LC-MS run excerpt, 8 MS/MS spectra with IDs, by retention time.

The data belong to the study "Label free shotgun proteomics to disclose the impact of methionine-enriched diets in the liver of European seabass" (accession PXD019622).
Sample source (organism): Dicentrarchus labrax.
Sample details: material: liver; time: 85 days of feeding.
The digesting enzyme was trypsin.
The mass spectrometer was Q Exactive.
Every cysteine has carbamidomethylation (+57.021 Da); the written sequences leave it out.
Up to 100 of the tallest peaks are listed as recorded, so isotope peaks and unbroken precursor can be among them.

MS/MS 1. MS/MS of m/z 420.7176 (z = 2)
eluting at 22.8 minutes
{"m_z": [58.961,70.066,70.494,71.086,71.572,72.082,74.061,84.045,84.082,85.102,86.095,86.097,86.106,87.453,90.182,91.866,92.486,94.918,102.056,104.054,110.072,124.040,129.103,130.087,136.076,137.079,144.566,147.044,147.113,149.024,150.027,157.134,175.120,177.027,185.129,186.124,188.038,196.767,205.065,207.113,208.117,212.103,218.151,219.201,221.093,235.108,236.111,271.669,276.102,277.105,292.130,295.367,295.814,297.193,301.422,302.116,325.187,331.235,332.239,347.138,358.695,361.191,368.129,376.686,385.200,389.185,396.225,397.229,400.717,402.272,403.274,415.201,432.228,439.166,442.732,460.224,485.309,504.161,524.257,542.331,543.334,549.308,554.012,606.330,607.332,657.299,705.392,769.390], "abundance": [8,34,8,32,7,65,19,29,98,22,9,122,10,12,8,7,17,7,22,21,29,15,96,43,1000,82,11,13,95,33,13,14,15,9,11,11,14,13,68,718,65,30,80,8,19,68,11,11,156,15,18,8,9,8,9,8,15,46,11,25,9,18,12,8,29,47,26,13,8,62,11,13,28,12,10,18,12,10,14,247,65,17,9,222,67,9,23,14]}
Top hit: AYGM(ox)ALAK
Confidence: high
Other contenders: none
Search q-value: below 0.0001 | Measured neutral mass: 839.421 Da
Fragment annotation: 84.082 is imm K-NH3, 86.097 is imm L/I, 104.054 is imm M, 129.103 is y1-H2O, 130.087 is y1-NH3, 136.076 is imm Y, 137.079 is imm Y+i, 147.113 is y1, 157.134 is internal AL-CO, 185.129 is internal AL, 205.065 is internal GM(ox), 207.113 is a2, 208.117 is a2+i, 218.151 is y2, 221.093 is internal YG, 235.108 is b2, 236.111 is b2+i, 276.102 is internal GM(ox)A, 277.105 is internal GM(ox)A+i, 292.130 is b3, 331.235 is y3, 332.239 is y3+i, 368.129 is internal YGM(ox), 376.686 is y7-NH3²⁺, 385.200 is y7²⁺, 389.185 is internal GM(ox)AL, 402.272 is y4, 403.274 is y4+i, 439.166 is b4, 485.309 is y5-CH4SO, 542.331 is y6-CH4SO, 543.334 is y6-CH4SO+i, 549.308 is y5, 606.330 is y6, 607.332 is y6+i, 705.392 is y7-CH4SO, 769.390 is y7

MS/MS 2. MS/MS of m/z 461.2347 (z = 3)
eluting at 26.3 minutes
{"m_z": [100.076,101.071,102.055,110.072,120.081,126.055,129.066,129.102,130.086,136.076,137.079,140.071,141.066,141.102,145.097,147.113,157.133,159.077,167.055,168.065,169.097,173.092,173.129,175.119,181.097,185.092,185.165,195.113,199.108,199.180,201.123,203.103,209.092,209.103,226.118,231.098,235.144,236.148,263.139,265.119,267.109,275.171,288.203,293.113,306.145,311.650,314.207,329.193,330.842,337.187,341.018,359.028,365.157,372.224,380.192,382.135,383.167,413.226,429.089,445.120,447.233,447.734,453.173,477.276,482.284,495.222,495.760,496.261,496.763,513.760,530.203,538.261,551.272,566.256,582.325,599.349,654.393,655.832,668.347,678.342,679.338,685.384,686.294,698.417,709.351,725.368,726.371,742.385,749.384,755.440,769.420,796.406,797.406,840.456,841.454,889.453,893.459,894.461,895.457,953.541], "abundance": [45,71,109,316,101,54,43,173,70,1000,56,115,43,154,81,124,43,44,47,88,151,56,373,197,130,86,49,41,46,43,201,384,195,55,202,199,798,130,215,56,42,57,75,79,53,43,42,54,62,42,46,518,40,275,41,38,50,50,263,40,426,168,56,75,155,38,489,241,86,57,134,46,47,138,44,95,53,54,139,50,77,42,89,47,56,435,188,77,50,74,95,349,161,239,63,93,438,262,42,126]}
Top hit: VYEPPAGGEGHLR
Confidence: high
Other contenders: none
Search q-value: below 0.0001 | From protein: Tumor necrosis factor ligand superfamily member 10 (A0A8C4H9Z6) | Measured neutral mass: 1380.682 Da
Fragment annotation: 102.055 is imm E, 110.072 is imm H, 136.076 is imm Y, 137.079 is imm Y+i, 175.119 is y1, 226.118 is internal PAG, 235.144 is a2, 236.148 is a2+i, 263.139 is b2, 288.203 is y2, 330.842 is y10³⁺, 380.192 is internal PPAGG, 447.233 is y9²⁺, 447.734 is y9²⁺+i, 482.284 is y4, 495.760 is y10²⁺, 496.261 is y10²⁺+i, 496.763 is y10²⁺+2i, 551.272 is y11-H2O²⁺, 668.347 is y6, 725.368 is y7, 726.371 is y7+i, 796.406 is y8, 797.406 is y8+i, 893.459 is y9, 894.461 is y9+i, 895.457 is y9+2i

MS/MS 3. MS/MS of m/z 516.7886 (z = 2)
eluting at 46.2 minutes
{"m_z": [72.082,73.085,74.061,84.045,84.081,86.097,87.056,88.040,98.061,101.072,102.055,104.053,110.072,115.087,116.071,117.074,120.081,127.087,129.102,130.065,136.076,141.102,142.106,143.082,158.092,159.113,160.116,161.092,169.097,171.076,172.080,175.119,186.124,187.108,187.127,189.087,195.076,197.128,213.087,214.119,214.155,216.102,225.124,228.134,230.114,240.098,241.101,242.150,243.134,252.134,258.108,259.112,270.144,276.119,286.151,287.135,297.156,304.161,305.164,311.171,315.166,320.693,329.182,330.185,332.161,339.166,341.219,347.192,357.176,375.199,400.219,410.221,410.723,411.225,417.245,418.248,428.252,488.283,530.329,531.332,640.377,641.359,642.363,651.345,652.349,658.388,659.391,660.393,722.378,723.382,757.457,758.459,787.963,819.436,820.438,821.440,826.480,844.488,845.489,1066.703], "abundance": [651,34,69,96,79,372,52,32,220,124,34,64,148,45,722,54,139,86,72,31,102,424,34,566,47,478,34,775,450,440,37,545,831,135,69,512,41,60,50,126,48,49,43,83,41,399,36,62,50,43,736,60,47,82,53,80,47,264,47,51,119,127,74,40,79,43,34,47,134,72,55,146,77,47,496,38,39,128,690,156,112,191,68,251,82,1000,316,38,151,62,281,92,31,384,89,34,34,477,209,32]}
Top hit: STSVQLLER
Confidence: high
Other contenders: none
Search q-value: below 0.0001 | Measured neutral mass: 1031.563 Da
Fragment annotation: 72.082 is imm V, 73.085 is imm V+i, 74.061 is imm T, 84.045 is imm E-H2O, 86.097 is imm L/I, 101.072 is imm Q, 102.055 is imm E, 158.092 is y1-NH3, 159.113 is internal SV-CO, 160.116 is internal SV-CO+i, 161.092 is a2, 169.097 is internal SV-H2O, 171.076 is b2-H2O, 172.080 is b2-H2O+i, 175.119 is y1, 187.108 is internal SV, 189.087 is b2, 214.155 is internal QL-CO, 225.124 is internal LE-H2O, 228.134 is internal VQ, 242.150 is internal QL, 243.134 is internal LE, 258.108 is b3-H2O, 259.112 is b3-H2O+i, 276.119 is b3, 286.151 is y2-H2O, 287.135 is y2-NH3, 297.156 is internal SVQ-H2O, 304.161 is y2, 305.164 is y2+i, 315.166 is internal SVQ, 320.693 is y5-H2O²⁺, 341.219 is internal VQL, 357.176 is b4-H2O, 400.219 is y3-NH3, 417.245 is y3, 418.248 is y3+i, 428.252 is internal SVQL, 530.329 is y4, 531.332 is y4+i, 640.377 is y5-H2O, 641.359 is y5-NH3, 642.363 is y5-NH3+i, 658.388 is y5, 659.391 is y5+i, 660.393 is y5+2i, 757.457 is y6, 758.459 is y6+i, 826.480 is y7-H2O, 844.488 is y7, 845.489 is y7+i

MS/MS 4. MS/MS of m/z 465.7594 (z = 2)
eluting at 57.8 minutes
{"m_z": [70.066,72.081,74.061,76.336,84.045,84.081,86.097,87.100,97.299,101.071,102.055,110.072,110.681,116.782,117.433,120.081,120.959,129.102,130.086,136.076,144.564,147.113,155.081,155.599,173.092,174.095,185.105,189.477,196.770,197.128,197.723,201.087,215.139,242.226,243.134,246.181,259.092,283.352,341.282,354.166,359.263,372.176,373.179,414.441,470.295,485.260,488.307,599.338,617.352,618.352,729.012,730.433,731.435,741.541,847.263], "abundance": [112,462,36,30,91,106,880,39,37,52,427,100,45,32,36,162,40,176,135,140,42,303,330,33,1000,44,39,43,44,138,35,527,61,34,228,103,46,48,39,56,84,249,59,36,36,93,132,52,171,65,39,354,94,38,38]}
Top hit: AELEELVK
Confidence: high
Other contenders: none
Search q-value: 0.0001 | From protein: NAD-dependent protein deacetylase (sirt2, A0A8C4I2M0) | Measured neutral mass: 929.504 Da
Fragment annotation: 72.081 is imm V, 84.045 is imm E-H2O, 84.081 is imm K-NH3, 86.097 is imm L/I, 87.100 is imm L/I+i, 102.055 is imm E, 129.102 is y1-H2O, 130.086 is y1-NH3, 147.113 is y1, 173.092 is a2, 174.095 is a2+i, 201.087 is b2, 215.139 is internal EL-CO, 243.134 is internal EL, 246.181 is y2, 259.092 is internal EE, 354.166 is internal ELE-H2O, 359.263 is y3, 372.176 is internal ELE, 373.179 is internal ELE+i, 470.295 is y4-H2O, 485.260 is internal LEEL, 488.307 is y4, 599.338 is y5-H2O, 617.352 is y5, 618.352 is y5+i, 730.433 is y6, 731.435 is y6+i

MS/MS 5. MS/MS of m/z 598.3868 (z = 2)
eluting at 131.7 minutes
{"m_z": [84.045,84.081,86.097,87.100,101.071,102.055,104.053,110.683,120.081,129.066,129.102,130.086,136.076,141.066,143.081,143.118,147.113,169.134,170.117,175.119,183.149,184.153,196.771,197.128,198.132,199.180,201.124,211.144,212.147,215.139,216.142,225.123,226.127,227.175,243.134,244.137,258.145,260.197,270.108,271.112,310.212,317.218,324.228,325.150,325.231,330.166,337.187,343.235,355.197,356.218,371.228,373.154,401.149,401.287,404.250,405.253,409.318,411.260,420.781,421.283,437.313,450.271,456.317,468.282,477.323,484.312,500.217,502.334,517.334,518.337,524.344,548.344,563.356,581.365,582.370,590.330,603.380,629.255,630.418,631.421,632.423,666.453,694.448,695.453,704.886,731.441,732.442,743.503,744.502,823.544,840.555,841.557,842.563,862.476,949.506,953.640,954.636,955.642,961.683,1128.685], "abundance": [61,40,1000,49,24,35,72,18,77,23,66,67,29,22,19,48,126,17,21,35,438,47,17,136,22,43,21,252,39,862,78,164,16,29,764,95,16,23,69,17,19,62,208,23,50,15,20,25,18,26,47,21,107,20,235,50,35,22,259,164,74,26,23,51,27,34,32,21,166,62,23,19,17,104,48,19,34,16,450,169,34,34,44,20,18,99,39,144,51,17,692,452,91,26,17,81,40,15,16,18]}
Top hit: ELLPILISGIK
Confidence: high
Other contenders: none
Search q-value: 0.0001 | Measured neutral mass: 1194.759 Da
Fragment annotation: 84.045 is imm E-H2O, 84.081 is imm K-NH3, 86.097 is imm L/I, 87.100 is imm L/I+i, 102.055 is a1, 129.102 is y1-H2O, 130.086 is y1-NH3, 147.113 is y1, 183.149 is internal LP-CO, 184.153 is internal LP-CO+i, 199.180 is internal LL-CO, 201.124 is internal IS, 211.144 is internal LP, 212.147 is internal LP+i, 215.139 is a2, 216.142 is a2+i, 225.123 is b2-H2O, 226.127 is b2-H2O+i, 227.175 is internal LL, 243.134 is b2, 244.137 is b2+i, 258.145 is internal ISG, 260.197 is y2, 317.218 is y3, 324.228 is internal LLP, 325.231 is internal LLP+i, 356.218 is b3, 371.228 is internal LISG, 404.250 is y4, 405.253 is y4+i, 420.781 is y8²⁺, 421.283 is y8²⁺+i, 437.313 is internal LLPI, 477.323 is y9²⁺, 517.334 is y5, 518.337 is y5+i, 524.344 is internal PILIS, 548.344 is b5-H2O, 581.365 is internal PILISG, 582.370 is internal PILISG+i, 630.418 is y6, 631.421 is y6+i, 632.423 is y6+2i, 743.503 is y7, 744.502 is y7+i, 840.555 is y8, 841.557 is y8+i, 842.563 is y8+2i, 953.640 is y9, 954.636 is y9+i, 955.642 is y9+2i

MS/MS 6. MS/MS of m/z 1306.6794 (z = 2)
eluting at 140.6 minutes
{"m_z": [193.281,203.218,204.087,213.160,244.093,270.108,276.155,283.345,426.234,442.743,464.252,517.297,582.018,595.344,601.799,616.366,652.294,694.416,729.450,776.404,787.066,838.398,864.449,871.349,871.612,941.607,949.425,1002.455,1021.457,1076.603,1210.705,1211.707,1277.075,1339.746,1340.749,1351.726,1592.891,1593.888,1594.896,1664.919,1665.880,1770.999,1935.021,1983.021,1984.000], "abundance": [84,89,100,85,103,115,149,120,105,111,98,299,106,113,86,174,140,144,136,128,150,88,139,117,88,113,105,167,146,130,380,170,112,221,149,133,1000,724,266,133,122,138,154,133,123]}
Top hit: ITFSGEADQAPGVEPGDIVLVLQEK
Confidence: fairly high
Other contenders: none
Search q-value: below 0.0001 | From protein: DnaJ homolog subfamily A member 2 (dnaja2b, A0A8C4IER4) | Measured neutral mass: 2611.344 Da
Fragment annotation: 213.160 is internal IV, 244.093 is internal DQ, 270.108 is internal PGD, 276.155 is y2, 517.297 is y4, 595.344 is internal PGDIVL, 616.366 is y5, 729.450 is y6, 941.607 is y8, 949.425 is b9, 1002.455 is b10-H2O, 1210.705 is y11, 1211.707 is y11+i, 1339.746 is y12, 1340.749 is y12+i, 1592.891 is y15, 1593.888 is y15+i, 1594.896 is y15+2i

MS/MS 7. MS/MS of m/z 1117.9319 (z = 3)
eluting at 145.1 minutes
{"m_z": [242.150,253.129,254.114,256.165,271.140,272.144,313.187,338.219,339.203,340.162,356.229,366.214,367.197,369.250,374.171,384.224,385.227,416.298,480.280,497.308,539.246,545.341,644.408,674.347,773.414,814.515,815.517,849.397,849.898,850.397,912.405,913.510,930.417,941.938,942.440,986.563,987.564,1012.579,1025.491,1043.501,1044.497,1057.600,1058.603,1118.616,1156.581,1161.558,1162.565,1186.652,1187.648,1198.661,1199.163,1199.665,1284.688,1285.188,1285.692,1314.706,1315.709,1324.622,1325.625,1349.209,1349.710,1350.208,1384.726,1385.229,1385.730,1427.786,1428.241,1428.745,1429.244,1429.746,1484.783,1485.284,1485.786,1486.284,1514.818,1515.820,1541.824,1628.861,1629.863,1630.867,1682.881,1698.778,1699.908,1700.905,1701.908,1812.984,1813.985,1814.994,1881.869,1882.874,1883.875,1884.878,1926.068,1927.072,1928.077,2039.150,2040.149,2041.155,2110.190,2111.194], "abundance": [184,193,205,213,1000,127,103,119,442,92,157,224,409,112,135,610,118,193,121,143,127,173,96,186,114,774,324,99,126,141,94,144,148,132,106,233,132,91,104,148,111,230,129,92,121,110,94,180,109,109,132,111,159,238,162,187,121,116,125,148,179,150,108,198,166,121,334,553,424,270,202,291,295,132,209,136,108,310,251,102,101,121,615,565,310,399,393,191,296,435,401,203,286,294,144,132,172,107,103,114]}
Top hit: QAAIISAEGDSQAALLIANSLQEAGDGLVELRK
Confidence: high
Other contenders: none
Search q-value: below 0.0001 | Measured neutral mass: 3350.774 Da
Fragment annotation: 242.150 is internal LQ, 253.129 is b3-H2O, 254.114 is b3-NH3, 256.165 is internal AAI, 271.140 is b3, 272.144 is b3+i, 356.229 is a4, 366.214 is b4-H2O, 367.197 is b4-NH3, 369.250 is internal AAII, 384.224 is b4, 385.227 is b4+i, 416.298 is y3, 480.280 is b5-NH3, 497.308 is b5, 545.341 is y4, 644.408 is y5, 814.515 is y7, 815.517 is y7+i, 986.563 is y9, 987.564 is y9+i, 1025.491 is b11-H2O, 1043.501 is b11, 1044.497 is b11+i, 1057.600 is y10, 1058.603 is y10+i, 1186.652 is y11, 1187.648 is y11+i, 1198.661 is y23²⁺, 1199.163 is y23²⁺+i, 1199.665 is y23²⁺+2i, 1284.688 is y25²⁺, 1285.188 is y25²⁺+i, 1285.692 is y25²⁺+2i, 1314.706 is y12, 1315.709 is y12+i, 1349.209 is y26²⁺, 1349.710 is y26²⁺+i, 1350.208 is y26²⁺+2i, 1384.726 is y27²⁺, 1385.229 is y27²⁺+i, 1385.730 is y27²⁺+2i, 1427.786 is y13, 1428.241 is y28²⁺, 1428.745 is y28²⁺+i, 1429.244 is y28²⁺+2i, 1429.746 is y28²⁺+3i, 1484.783 is y29²⁺, 1485.284 is y29²⁺+i, 1485.786 is y29²⁺+2i, 1486.284 is y29²⁺+3i, 1514.818 is y14, 1515.820 is y14+i, 1628.861 is y15, 1629.863 is y15+i, 1630.867 is y15+2i, 1682.881 is y16-NH3, 1699.908 is y16, 1700.905 is y16+i, 1701.908 is y16+2i, 1812.984 is y17, 1813.985 is y17+i, 1814.994 is y17+2i, 1926.068 is y18, 1927.072 is y18+i, 1928.077 is y18+2i, 2039.150 is y19, 2040.149 is y19+i, 2041.155 is y19+2i, 2110.190 is y20, 2111.194 is y20+i

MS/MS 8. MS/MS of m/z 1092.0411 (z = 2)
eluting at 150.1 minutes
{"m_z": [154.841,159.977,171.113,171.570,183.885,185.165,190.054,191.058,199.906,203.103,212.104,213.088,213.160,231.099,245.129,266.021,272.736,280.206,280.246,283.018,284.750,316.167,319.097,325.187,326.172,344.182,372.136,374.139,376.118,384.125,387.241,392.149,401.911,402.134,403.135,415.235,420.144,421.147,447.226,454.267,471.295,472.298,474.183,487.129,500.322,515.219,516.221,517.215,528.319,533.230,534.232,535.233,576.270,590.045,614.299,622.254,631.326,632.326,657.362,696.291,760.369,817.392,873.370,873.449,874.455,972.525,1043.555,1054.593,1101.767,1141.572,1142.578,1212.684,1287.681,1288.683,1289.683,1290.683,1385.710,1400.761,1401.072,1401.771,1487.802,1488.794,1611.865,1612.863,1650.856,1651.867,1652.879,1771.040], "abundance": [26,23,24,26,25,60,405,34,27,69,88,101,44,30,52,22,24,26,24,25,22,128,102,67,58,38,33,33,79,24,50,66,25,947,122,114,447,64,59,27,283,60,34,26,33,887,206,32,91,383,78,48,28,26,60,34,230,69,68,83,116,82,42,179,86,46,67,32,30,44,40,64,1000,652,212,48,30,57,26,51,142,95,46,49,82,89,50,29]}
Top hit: (ac)-M(ox)ETLYSIPFAVLECPNIK
Confidence: high
Other contenders: none
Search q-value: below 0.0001 | From protein: Oligosaccharyltransferase complex subunit (ostc, A0A8C4I333) | Measured neutral mass: 2182.068 Da
Fragment annotation: 171.113 is internal AV, 185.165 is internal VL-CO, 190.054 is b1, 191.058 is b1+i, 203.103 is internal ET-CO, 212.104 is internal PN, 213.088 is internal ET-H2O, 213.160 is internal VL, 231.099 is internal ET, 245.129 is internal PF, 316.167 is internal PFA, 319.097 is b2, 325.187 is internal PNI, 326.172 is internal ETL-H2O, 344.182 is internal ETL, 372.136 is internal CPN, 392.149 is a3, 402.134 is b3-H2O, 403.135 is b3-H2O+i, 415.235 is internal PFAV, 420.144 is b3, 421.147 is b3+i, 454.267 is y4-NH3, 471.295 is y4, 472.298 is y4+i, 515.219 is b4-H2O, 516.221 is b4-H2O+i, 528.319 is internal PFAVL, 533.230 is b4, 534.232 is b4+i, 535.233 is b4+2i, 614.299 is y5-NH3, 631.326 is y5, 632.326 is y5+i, 657.362 is internal PFAVLE, 696.291 is b5, 760.369 is y6, 873.449 is y7, 874.455 is y7+i, 972.525 is y8, 1043.555 is y9, 1287.681 is y11, 1288.683 is y11+i, 1289.683 is y11+2i, 1290.683 is y11+3i, 1400.761 is y12, 1401.771 is y12+i, 1487.802 is y13, 1488.794 is y13+i, 1650.856 is y14, 1651.867 is y14+i, 1652.879 is y14+2i